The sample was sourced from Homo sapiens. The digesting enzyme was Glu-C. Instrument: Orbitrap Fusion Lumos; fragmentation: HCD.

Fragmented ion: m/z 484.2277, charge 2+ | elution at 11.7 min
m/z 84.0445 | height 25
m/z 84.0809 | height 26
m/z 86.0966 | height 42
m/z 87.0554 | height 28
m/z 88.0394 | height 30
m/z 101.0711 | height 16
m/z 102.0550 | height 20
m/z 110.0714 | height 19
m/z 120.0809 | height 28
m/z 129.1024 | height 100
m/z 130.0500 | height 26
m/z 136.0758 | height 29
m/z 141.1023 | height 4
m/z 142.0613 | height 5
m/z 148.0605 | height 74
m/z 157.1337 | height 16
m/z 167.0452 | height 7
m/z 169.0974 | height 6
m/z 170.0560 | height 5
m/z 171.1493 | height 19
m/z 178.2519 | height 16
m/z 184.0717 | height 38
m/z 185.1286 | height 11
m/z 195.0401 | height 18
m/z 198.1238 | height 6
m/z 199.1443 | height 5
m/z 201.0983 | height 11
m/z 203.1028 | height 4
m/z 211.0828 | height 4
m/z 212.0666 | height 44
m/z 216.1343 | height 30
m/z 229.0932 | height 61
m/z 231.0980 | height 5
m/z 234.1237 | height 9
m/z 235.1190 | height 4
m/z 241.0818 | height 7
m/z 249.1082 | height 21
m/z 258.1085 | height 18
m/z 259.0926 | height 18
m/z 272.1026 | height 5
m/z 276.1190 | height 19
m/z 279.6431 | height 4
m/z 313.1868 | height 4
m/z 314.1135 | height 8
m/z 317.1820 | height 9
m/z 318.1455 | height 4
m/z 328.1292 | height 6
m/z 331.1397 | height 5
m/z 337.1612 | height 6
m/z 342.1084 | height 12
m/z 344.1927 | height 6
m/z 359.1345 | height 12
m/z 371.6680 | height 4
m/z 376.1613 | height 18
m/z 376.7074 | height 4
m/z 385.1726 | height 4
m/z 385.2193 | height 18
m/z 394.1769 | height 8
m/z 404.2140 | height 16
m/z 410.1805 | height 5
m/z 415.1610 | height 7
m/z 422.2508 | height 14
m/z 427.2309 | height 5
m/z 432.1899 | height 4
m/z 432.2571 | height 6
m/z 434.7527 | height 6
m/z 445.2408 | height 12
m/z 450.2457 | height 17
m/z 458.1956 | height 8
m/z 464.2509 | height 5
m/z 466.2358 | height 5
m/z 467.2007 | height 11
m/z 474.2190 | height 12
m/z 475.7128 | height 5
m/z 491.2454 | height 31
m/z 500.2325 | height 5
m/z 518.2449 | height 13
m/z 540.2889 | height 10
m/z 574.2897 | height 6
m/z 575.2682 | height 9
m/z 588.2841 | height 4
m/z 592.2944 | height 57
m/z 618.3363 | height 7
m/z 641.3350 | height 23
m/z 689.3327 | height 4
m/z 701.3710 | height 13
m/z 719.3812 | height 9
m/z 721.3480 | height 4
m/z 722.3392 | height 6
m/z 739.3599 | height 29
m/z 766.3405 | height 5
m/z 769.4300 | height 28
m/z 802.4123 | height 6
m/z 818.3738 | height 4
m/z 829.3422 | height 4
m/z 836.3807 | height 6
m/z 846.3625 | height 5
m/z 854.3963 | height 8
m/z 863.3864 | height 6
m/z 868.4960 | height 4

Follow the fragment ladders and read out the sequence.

With a charge of 2+, the precursor at m/z 484.2277 amounts to 966.441 Da as a neutral molecule.

y series, read from the C-terminus, starting from water plus a proton (19.018):
y1 148.0605: +129.0427 = E
y2 276.1190: +128.0585 = Q
y3 404.2140: +128.0950 = K
y4 491.2454: +87.0314 = S
y5 592.2944: +101.0490 = T
y6 739.3599: +147.0655 = F
Intact peptide (MH+) less the final y ion: 228.09 = a gap consistent with M + P, or N + N

Reading from the N-terminal end, the b series starts at a proton (1.007):
b2 229.0932: +228.0859 = a gap consistent with M + P, or N + N
b3 376.1613: +147.0681 = F

From these steps alone: [gap 228.0859]FTSKQE.

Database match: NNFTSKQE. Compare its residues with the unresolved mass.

NN accounts for the 228.0859 gap (calc. 228.086).
Calculated mass 966.441 Da; observed 966.441 Da.

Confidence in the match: 0.99
What each peak is: 148.0605: y1; 229.0932: b2; 592.2944: y5; 212.0666: b2-17; 491.2454: y4; 739.3599: y6; 120.0809: Imm-F; 87.0554: a1; 130.0500: y1-18; 84.0809: Imm-K-17; 84.0445: Imm-E-18; 102.0550: Imm-E; 276.1190: y2; 258.1085: y2-18; 376.1613: b3; 259.0926: y2-17; 101.0711: Imm-Q; 404.2140: y3; 474.2190: y4-17; 445.2408: int. TSKQ; 359.1345: b3-17; 201.0983: a2; 317.1820: int. TSK; 575.2682: y5-17; 722.3392: y6-17; 344.1927: int. SKQ; 836.3807: y7-17; 475.7128: parent-17^2+; 464.2509: int. FTSK; 211.0828: b2-18; 721.3480: y6-18